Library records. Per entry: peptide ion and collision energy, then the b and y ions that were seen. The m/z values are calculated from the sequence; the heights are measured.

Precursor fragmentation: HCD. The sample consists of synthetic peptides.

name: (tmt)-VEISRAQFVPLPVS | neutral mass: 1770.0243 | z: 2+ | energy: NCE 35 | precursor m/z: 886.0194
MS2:
735.438 : 10000 = b11++
630.369 : 8398 = b9++
302.171 : 8301 = y3+
678.896 : 8101 = b10++
885.536 : 6699 = b6+
580.835 : 3000 = b8++
1259.731 : 2900 = b9+
833.498 : 1700 = b13++
1469.868 : 1500 = b11+
512.308 : 1200 = y5+
783.964 : 1200 = b12++
507.301 : 1100 = b7++
571.365 : 900 = b3+
1160.662 : 800 = b8+
1200.674 : 700 = y11+
205.118 : 500 = y2+
814.498 : 500 = b5+
1013.594 : 500 = b7+

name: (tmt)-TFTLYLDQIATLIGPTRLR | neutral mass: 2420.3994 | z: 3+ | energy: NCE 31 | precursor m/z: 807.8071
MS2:
669.914 : 10000 = y12++
1083.592 : 5601 = b7+
855.481 : 3799 = b5+
692.418 : 2800 = b4+
1211.651 : 2800 = b8+
699.426 : 2400 = y6+
1046.102 : 2300 = y18++
175.119 : 2000 = y1+
1124.151 : 2000 = b18++
968.565 : 1801 = b6+
1097.679 : 1700 = y10+
972.568 : 1600 = y17++
812.510 : 1500 = y7+
331.218 : 1200 = b1+
1026.642 : 1100 = y9+
350.217 : 900 = y6++
549.343 : 900 = y10++
865.502 : 900 = y15++
406.759 : 800 = y7++
513.825 : 800 = y9++
642.405 : 800 = y5+
1067.609 : 800 = b17++
1324.735 : 800 = b9+
922.044 : 600 = y16++
1395.772 : 600 = b10+
478.286 : 500 = b2+
579.334 : 500 = b3+
783.970 : 500 = y14++
925.594 : 500 = y8+
463.301 : 400 = y8++
605.885 : 400 = y11++
288.203 : 300 = y2+
321.706 : 300 = y5++
727.428 : 300 = y13++
1338.822 : 300 = y12+

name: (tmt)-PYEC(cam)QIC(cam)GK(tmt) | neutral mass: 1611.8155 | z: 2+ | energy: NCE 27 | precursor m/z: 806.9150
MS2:
619.329 : 10000 = b3+
593.328 : 8750 = y3+
994.501 : 6250 = y6+
433.297 : 5000 = y2+
490.286 : 5000 = b2+
706.412 : 5000 = y4+
907.418 : 5000 = b5+
1020.502 : 3750 = b6+
376.276 : 2500 = y1+
779.360 : 2500 = b4+
834.471 : 2500 = y5+
1123.544 : 2500 = y7+
1180.533 : 2500 = b7+

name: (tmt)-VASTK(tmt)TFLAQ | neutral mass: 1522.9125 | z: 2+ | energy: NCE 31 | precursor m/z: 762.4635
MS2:
689.429 : 10000 = b9++
653.910 : 8999 = b8++
597.368 : 4600 = b7++
329.239 : 2300 = b1+
523.834 : 1300 = b6++
400.276 : 1100 = b2+
1195.688 : 1000 = y9+
473.310 : 800 = b5++
147.076 : 700 = y1+
1124.651 : 500 = y8+
218.114 : 400 = y2+
487.308 : 400 = b3+
588.355 : 400 = b4+
936.572 : 300 = y6+
1037.619 : 300 = y7+
331.198 : 100 = y3+
945.613 : 100 = b5+
1046.661 : 100 = b6+
1193.729 : 100 = b7+
1306.813 : 100 = b8+
1377.851 : 100 = b9+

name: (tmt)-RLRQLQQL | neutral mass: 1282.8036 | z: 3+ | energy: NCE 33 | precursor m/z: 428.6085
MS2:
512.833 : 10000 = b6++
448.803 : 4746 = b5++
576.862 : 3389 = b7++
132.102 : 2881 = y1+
392.261 : 1356 = b4++
328.232 : 847 = b3++
193.639 : 508 = b1++
260.160 : 508 = y2+

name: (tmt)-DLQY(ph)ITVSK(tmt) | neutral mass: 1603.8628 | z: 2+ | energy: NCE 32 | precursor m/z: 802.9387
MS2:
376.276 : 10000 = y1+
345.197 : 9302 = b1+
463.308 : 5498 = y2+
458.281 : 3701 = b2+
663.424 : 3701 = y4+
829.369 : 2800 = b4+
586.340 : 2700 = b3+
1260.680 : 2300 = y8+
942.453 : 2100 = b5+
776.508 : 2000 = y5+
1019.538 : 1700 = y6+
562.376 : 1600 = y3+
1229.602 : 1600 = b8+
1142.570 : 1300 = b7+
1043.501 : 1000 = b6+
1147.596 : 900 = y7+

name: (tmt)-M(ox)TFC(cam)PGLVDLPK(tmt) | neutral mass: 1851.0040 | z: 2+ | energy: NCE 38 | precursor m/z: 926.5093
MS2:
473.328 : 10000 = y2+
586.413 : 4199 = y3+
376.276 : 2500 = y1+
1067.666 : 1200 = y8+
701.440 : 1100 = y4+
377.206 : 800 = b1+
785.352 : 600 = b4+
800.508 : 600 = y5+
478.253 : 400 = b2+
625.322 : 400 = b3+
534.337 : 200 = y8++
913.592 : 200 = y6+
939.427 : 200 = b6+
970.613 : 200 = y7+
1227.697 : 200 = y9+
1266.606 : 200 = b9+
1374.765 : 200 = y10+
1052.511 : 100 = b7+

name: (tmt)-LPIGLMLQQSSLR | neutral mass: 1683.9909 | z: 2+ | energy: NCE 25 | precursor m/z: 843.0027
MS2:
343.254 : 10000 = b1+
1342.751 : 4800 = y12+
671.879 : 2200 = y12++
288.203 : 600 = y2+
553.391 : 500 = b3+
723.497 : 400 = b5+
1132.614 : 400 = y10+
175.119 : 300 = y1+
831.468 : 300 = y7+
854.537 : 300 = b6+
962.509 : 300 = y8+
440.307 : 200 = b2+
590.326 : 200 = y5+
610.413 : 200 = b4+
718.384 : 200 = y6+
967.621 : 200 = b7+
1095.680 : 200 = b8+

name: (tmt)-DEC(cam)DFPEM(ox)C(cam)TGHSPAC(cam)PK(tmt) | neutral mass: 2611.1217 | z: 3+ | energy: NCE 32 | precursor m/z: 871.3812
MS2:
801.449 : 10000 = y5+
473.328 : 4570 = y2+
888.481 : 4143 = y6+
896.366 : 3857 = b5+
749.297 : 3713 = b4+
906.347 : 2000 = b13++
862.831 : 1857 = b12++
633.359 : 1285 = y3+
513.274 : 1000 = y7++
1122.461 : 857 = b7+
704.396 : 714 = y4+
858.889 : 714 = y13++
1082.561 : 714 = y8+
345.197 : 571 = b1+
376.276 : 571 = y1+
474.240 : 571 = b2+
932.423 : 571 = y14++
1025.540 : 571 = y7+
401.228 : 428 = y5++
444.744 : 428 = y6++
592.308 : 428 = y9++
541.784 : 286 = y8++
745.841 : 286 = y11++
672.324 : 143 = y10++

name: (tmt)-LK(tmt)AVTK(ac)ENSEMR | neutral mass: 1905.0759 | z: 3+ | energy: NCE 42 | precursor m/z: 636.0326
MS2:
175.119 : 10000 = y1+
306.159 : 8799 = y2+
386.278 : 5098 = b3++
435.812 : 3301 = b4++
635.910 : 3101 = b7++
350.760 : 3000 = b2++
343.254 : 2900 = b1+
571.389 : 2700 = b6++
486.336 : 2600 = b5++
1036.473 : 1801 = y8+
692.932 : 1500 = b8++
765.320 : 1500 = y6+
1206.578 : 1300 = y10+
636.277 : 1200 = y5+
935.425 : 1200 = y7+
522.234 : 1000 = y4+
771.549 : 900 = b3+
866.489 : 900 = b11++
700.512 : 800 = b2+
1135.541 : 800 = y9+
782.422 : 700 = y11++
870.618 : 700 = b4+
435.202 : 500 = y3+
736.448 : 500 = b9++
800.969 : 500 = b10++
971.665 : 400 = b5+

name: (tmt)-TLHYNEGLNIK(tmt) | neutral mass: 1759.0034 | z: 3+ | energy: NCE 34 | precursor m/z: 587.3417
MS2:
522.769 : 10000 = b7++
603.403 : 8501 = y3+
376.276 : 7798 = y1+
581.361 : 7700 = b3+
429.737 : 6201 = b5++
494.258 : 5000 = b6++
291.184 : 4500 = b3++
489.360 : 4299 = y2+
444.302 : 3701 = b2+
773.508 : 3401 = y5+
372.716 : 2000 = b4++
579.311 : 1899 = b8++
636.333 : 1899 = b9++
744.424 : 1600 = b4+
716.487 : 1500 = y4+
902.551 : 1100 = y6+
1016.594 : 1000 = y7+
331.218 : 500 = b1+
1044.531 : 500 = b7+
858.467 : 400 = b5+
692.875 : 300 = b10++
987.510 : 300 = b6+
1157.615 : 200 = b8+
658.862 : 100 = y9++
1179.657 : 100 = y8+

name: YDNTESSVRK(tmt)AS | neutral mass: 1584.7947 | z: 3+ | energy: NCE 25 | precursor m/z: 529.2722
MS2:
654.359 : 10000 = y10++
711.873 : 5698 = y11++
279.098 : 3401 = b2+
546.814 : 3401 = y8++
597.338 : 2800 = y9++
482.293 : 2700 = y7++
393.140 : 500 = b3+
438.777 : 300 = y6++
345.727 : 200 = y4++
395.261 : 200 = y5++
494.188 : 200 = b4+
106.050 : 100 = y1+
177.087 : 100 = y2+

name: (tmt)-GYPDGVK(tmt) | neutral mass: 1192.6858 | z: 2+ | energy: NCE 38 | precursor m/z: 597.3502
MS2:
532.366 : 10000 = y3+
450.255 : 7300 = b2+
744.445 : 6899 = y5+
662.335 : 6299 = b4+
376.276 : 5400 = y1+
287.192 : 4199 = b1+
818.425 : 1000 = b6+
719.356 : 900 = b5+
647.393 : 800 = y4+
475.344 : 500 = y2+
907.509 : 500 = y6+
372.726 : 400 = y5++

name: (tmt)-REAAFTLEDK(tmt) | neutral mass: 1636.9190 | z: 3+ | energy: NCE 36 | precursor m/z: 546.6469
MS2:
620.345 : 10000 = y3+
376.276 : 9199 = y1+
491.303 : 7300 = y2+
453.256 : 5200 = b6++
733.429 : 4500 = y4+
574.319 : 3301 = b8++
631.833 : 2700 = b9++
509.798 : 2300 = b7++
402.732 : 2200 = b5++
834.477 : 2100 = y5+
905.504 : 2100 = b6+
804.457 : 1500 = b5+
657.388 : 1200 = b4+
329.198 : 1100 = b4++
258.161 : 900 = b2++
1262.658 : 500 = b9+
293.679 : 400 = b3++
386.271 : 400 = b1+
515.314 : 400 = b2+
981.545 : 400 = y6+
193.639 : 300 = b1++